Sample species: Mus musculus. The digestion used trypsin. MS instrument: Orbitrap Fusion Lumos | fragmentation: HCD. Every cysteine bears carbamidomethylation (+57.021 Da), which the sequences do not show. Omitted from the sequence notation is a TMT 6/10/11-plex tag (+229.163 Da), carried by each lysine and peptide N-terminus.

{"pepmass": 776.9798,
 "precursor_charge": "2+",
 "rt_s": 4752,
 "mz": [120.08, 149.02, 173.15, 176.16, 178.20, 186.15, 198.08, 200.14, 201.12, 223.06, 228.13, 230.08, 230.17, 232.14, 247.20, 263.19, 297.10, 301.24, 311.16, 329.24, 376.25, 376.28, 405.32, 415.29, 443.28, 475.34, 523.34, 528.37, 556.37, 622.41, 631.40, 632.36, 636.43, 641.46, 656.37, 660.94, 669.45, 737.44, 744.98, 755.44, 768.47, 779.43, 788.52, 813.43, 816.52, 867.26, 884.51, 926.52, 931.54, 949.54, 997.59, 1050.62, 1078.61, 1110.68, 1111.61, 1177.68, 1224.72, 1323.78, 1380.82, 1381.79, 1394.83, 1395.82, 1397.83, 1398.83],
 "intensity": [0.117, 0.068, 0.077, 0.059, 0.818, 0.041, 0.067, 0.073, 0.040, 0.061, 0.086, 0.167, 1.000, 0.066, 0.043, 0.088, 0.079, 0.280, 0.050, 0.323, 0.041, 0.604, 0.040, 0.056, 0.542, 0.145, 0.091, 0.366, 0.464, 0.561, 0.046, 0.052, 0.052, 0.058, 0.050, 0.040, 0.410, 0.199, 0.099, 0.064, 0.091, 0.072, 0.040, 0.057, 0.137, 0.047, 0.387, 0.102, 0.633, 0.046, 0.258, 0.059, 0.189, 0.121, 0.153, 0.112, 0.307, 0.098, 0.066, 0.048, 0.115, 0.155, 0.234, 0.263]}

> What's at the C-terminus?
Lysine (K).

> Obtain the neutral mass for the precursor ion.
From (m/z − 1.00728) × 2 we get 1551.945 Da.

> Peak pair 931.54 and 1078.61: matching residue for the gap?
That is a gap of 147.07, so it matches phenylalanine (F) (residue mass 147.07).

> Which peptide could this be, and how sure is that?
{"VNILFDFVK": 0.99}

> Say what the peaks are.
  120.08 immonium F
  200.14 int(NI-CO)
  228.13 int(NI)
  230.17 cleaved tag
  301.24 a1+
  329.24 b1+
  376.28 y1+
  415.29 a2+
  443.28 b2+
  475.34 y2+
  528.37 a3+
  556.37 b3+
  622.41 y3+
  641.46 a4+
  669.45 b4+
  737.44 y4+
  768.47 parent-NH3++
  788.52 a5+
  816.52 b5+
  884.51 y5+
  931.54 b6+
  997.59 y6+
  1050.62 a7+
  1078.61 b7+
  1110.68 y7+
  1177.68 b8+
  1224.72 y8+

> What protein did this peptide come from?
Eukaryotic translation initiation factor 5 (Eif5, P59325), residues 238 to 246.

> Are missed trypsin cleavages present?
Zero missed sites.